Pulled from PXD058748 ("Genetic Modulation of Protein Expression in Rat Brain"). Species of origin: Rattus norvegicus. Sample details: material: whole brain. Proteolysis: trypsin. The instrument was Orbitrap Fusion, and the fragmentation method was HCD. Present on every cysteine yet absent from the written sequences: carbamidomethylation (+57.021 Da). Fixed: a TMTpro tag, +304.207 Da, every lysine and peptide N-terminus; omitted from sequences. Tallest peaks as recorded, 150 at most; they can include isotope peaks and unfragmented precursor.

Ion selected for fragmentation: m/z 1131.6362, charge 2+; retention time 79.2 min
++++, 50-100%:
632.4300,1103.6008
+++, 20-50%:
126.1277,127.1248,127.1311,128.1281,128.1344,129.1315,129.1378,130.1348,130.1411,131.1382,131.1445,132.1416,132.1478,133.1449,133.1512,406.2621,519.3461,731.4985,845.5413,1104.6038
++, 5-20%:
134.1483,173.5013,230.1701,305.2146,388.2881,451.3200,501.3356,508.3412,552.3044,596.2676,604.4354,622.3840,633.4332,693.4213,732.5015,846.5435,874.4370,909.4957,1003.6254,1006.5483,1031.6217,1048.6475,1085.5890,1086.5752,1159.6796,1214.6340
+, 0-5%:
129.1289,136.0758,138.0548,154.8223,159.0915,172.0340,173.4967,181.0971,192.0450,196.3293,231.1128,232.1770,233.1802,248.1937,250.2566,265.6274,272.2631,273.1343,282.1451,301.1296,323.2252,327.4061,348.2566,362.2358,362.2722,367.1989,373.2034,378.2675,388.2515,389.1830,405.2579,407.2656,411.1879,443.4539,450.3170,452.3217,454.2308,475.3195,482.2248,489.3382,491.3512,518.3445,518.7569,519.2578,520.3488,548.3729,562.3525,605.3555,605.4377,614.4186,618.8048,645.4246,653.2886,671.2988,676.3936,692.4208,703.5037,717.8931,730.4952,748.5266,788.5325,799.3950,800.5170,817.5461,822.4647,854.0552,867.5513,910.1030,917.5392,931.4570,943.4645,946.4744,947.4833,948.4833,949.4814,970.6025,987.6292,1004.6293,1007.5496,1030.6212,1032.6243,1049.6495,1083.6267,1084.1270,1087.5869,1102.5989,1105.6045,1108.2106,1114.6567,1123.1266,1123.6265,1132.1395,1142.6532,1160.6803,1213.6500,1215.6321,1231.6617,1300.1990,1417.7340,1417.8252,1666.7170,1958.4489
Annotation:
  1103.6008 y8
  632.4300 b3
  519.3461 b2
  731.4985 b4
  845.5413 b5
  406.2621 b1
  129.1378 tag reporter
  127.1311 tag reporter
  128.1281 tag reporter
  128.1344 tag reporter
  1104.6038 y8 isotope
  127.1248 tag reporter
  129.1315 tag reporter
  131.1382 tag reporter
  132.1478 tag reporter
  126.1277 tag reporter
  133.1449 tag reporter
  130.1411 tag reporter
  130.1348 tag reporter
  132.1416 tag reporter
  133.1512 tag reporter
  131.1445 tag reporter
  134.1483 tag reporter
  1006.5483 y7
  1031.6217 b6
  508.3412 y2
  451.3200 y1
  1159.6796 b7
  693.4213 y4
  604.4354 a3
  501.3356 b2-H2O
  305.2146 cleaved tag
  1086.5752 y8-NH3
  552.3044 y8++
  622.3840 y3
  1085.5890 y8-H2O
  846.5435 b5 isotope
  1003.6254 a6
  1214.6340 y9-NH3
  633.4332 b3 isotope
  732.5015 b4 isotope
  909.4957 y6
  596.2676 int PPSEAN
  520.3488 b2 isotope
  822.4647 y5
  1160.6803 b7 isotope
  1142.6532 b7-NH3
  703.5037 a4
  817.5461 a5
  491.3512 a2
  411.1879 int PPSE
  1213.6500 y9-H2O
  378.2675 a1
  1032.6243 b6 isotope
  1123.1266 precursor-NH3++
  1004.6293 a6 isotope
  1007.5496 y7 isotope
  1215.6321 y9-NH3 isotope
  1231.6617 y9
  1417.7340 y10
  1105.6045 y8 2nd isotope
  482.2248 int PPSEA
  407.2656 b1 isotope
  301.1296 int NW
  605.4377 a3 isotope
  129.1289 tag reporter
  159.0915 Imm-W
  1087.5869 y8-NH3 isotope
  605.3555 y3-NH3
  282.1451 int PPS
  614.4186 b3-H2O
  1123.6265 precursor-NH3++ isotope
  452.3217 y1 isotope
  676.3936 y4-NH3
  273.1343 int NW-CO
Ranking:
- TIIVNWQPPSEANGK (99%)
Molecular formula: C90[13C]14H166N22[15N]4O29
Calculated monoisotopic mass: 2261.2665 Da
Precursor mass error: -3.8 ppm
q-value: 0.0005
Protein match: Neogenin (Neo1, P97603)
Location: 941-955
Protein's organism: Rattus norvegicus
Stretches of unproven order: none